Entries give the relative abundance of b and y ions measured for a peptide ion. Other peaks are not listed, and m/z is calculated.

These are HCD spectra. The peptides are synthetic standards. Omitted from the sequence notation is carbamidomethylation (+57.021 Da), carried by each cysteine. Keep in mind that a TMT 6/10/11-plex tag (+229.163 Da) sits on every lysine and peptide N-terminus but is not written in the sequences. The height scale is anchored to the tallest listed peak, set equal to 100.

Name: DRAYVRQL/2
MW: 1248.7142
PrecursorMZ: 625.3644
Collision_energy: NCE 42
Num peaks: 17
132.102 6 y1
260.160 6 y2
345.197 47 b1
368.203 9 b4^2+
416.262 7 y3
417.737 5 b5^2+
453.269 50 y7^2+
495.788 100 b6^2+
501.298 17 b2
515.330 7 y4
559.817 52 b7^2+
572.335 4 b3
678.393 11 y5
735.399 14 b4
749.430 24 y6
834.467 20 b5
905.532 14 y7

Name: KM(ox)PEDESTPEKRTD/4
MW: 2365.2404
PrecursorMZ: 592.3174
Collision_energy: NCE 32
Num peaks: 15
134.045 6 y1
235.092 4 y2
294.218 14 b1^2+
367.735 24 b2^2+
374.729 100 y4^2+
480.783 8 b4^2+
487.777 10 y6^2+
538.297 51 b5^2+
581.817 80 y8^2+
602.818 30 b6^2+
646.338 71 y9^2+
696.858 17 b8^2+
703.852 12 y10^2+
809.905 23 b10^2+
816.899 22 y12^2+

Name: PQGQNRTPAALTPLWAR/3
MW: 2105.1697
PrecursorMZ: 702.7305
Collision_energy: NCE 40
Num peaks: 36
175.119 100 y1
246.156 9 y2
321.690 3 y5^2+
372.214 3 y6^2+
432.235 9 y3
455.282 21 b2
455.756 22 b6^2+
506.280 4 b7^2+
512.303 10 b3
545.319 5 y4
548.319 3 y10^2+
590.325 14 b9^2+
625.844 58 b10^2+
640.362 23 b4
642.372 38 y5
676.893 2 y12^2+
682.386 28 b11^2+
732.910 35 b12^2+
733.915 5 y13^2+
743.420 18 y6
754.405 18 b5
781.436 10 b13^2+
797.944 3 y14^2+
826.455 8 y15^2+
837.978 16 b14^2+
856.504 15 y7
890.484 5 y16^2+
910.506 3 b6
927.541 20 y8
931.018 4 b15^2+
966.536 27 b16^2+
998.578 13 y9
1095.631 66 y10
1179.643 5 b9
1196.679 13 y11
1250.680 9 b10

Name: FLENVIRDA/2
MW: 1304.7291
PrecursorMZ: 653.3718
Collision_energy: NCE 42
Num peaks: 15
205.082 4 y2
361.183 10 y3
377.239 44 b1
474.267 8 y4
490.323 29 b2
551.335 8 b7^2+
573.336 10 y5
608.848 7 b8^2+
619.365 46 b3
687.378 27 y6
733.408 100 b4
816.421 13 y7
832.477 44 b5
929.505 18 y8
945.561 9 b6

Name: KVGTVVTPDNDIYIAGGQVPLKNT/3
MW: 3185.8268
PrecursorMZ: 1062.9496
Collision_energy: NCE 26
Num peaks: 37
401.255 10 y5^2+
450.789 4 y6^2+
472.321 3 b5^2+
521.855 8 b6^2+
572.379 20 b7^2+
587.428 2 b1
591.366 5 y3
607.359 3 y10^2+
663.901 3 y11^2+
678.419 14 b9^2+
686.497 1 b2
704.450 2 y4
735.440 3 b10^2+
745.432 4 y12^2+
792.953 50 b11^2+
801.503 100 y5
844.566 1 b4
849.496 64 b12^2+
900.572 18 y6
931.027 75 b13^2+
943.634 3 b5
987.569 60 b14^2+
1023.088 52 b15^2+
1028.630 6 y7
1042.703 8 b6
1051.599 14 b16^2+
1073.073 2 y18^2+
1080.109 8 b17^2+
1085.652 14 y8
1142.673 43 y9
1144.139 19 b18^2+
1193.673 31 b19^2+
1213.710 34 y10
1326.794 9 y11
1355.830 2 b9
1489.858 6 y12
1697.984 1 b12

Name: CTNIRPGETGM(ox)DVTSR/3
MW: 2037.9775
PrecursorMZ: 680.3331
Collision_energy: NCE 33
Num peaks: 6
175.119 40 y1
437.742 60 b5^2+
462.267 100 y4
579.300 20 b8^2+
605.291 20 b3
789.366 80 b12^2+

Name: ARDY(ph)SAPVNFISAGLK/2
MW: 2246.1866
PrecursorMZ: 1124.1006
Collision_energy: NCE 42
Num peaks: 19
301.207 13 b1
376.276 100 y1
457.308 24 b2
489.360 24 y2
546.381 51 y3
572.335 31 b3
585.281 8 b8^2+
617.418 26 y4
642.303 26 b9^2+
704.450 48 y5
715.837 7 b10^2+
815.365 4 b4
817.534 14 y6
964.603 6 y7
973.434 13 b6
1078.646 6 y8
1169.555 6 b8
1274.767 8 y10
1283.598 7 b9

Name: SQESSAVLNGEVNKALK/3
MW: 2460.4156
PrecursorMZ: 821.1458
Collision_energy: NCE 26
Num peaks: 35
317.202 32 b1
376.276 75 y1
445.261 25 b2
459.331 18 y4^2+
489.360 39 y2
516.352 35 y5^2+
560.397 54 y3
565.887 53 y6^2+
574.303 45 b3
630.408 7 y7^2+
658.919 52 y8^2+
661.335 24 b4
715.940 30 y9^2+
748.367 36 b5
772.482 39 y10^2+
819.405 87 b6
857.535 16 y12^2+
901.051 14 y13^2+
917.655 18 y4
918.473 100 b7
944.567 32 y14^2+
951.520 37 b14^2+
987.039 34 b15^2+
1009.088 19 y15^2+
1031.557 29 b8
1043.581 28 b16^2+
1073.118 13 y16^2+
1130.766 16 y6
1202.621 7 b10
1259.809 6 y7
1316.830 18 y8
1331.664 25 b11
1430.873 22 y9
1543.957 16 y10
1643.026 5 y11

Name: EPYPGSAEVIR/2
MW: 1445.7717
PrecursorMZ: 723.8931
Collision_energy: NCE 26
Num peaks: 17
175.119 20 y1
288.203 2 y2
359.213 100 b1
387.271 12 y3
414.732 4 y8^2+
456.266 4 b2
544.790 2 y10^2+
587.351 1 y5
619.329 18 b3
674.383 1 y6
731.405 2 y7
828.457 21 y8
931.472 3 b7
1060.515 14 b8
1088.573 90 y10
1159.583 8 b9
1272.667 10 b10

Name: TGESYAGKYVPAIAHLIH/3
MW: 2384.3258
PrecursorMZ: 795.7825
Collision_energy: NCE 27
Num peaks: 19
156.077 90 y1
269.161 32 y2
331.218 4 b1
382.245 14 y3
517.282 4 b3
519.304 6 y4
590.341 5 y5
626.851 10 b8^2+
708.382 14 b9^2+
757.916 58 b10^2+
774.462 5 y7
841.961 26 b12^2+
871.515 7 y8
898.503 35 b13^2+
934.022 100 b14^2+
935.033 28 y15^2+
1002.551 40 b15^2+
1059.093 28 b16^2+
1115.635 31 b17^2+

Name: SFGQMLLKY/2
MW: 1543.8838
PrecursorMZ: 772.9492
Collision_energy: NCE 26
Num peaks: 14
317.202 18 b1
464.271 17 b2
521.292 7 b3
539.339 25 y2
649.351 22 b4
652.423 15 y3
682.412 100 b8^2+
765.507 20 y4
780.391 21 b5
893.475 19 b6
896.548 12 y5
1006.559 32 b7
1081.628 23 y7
1228.696 26 y8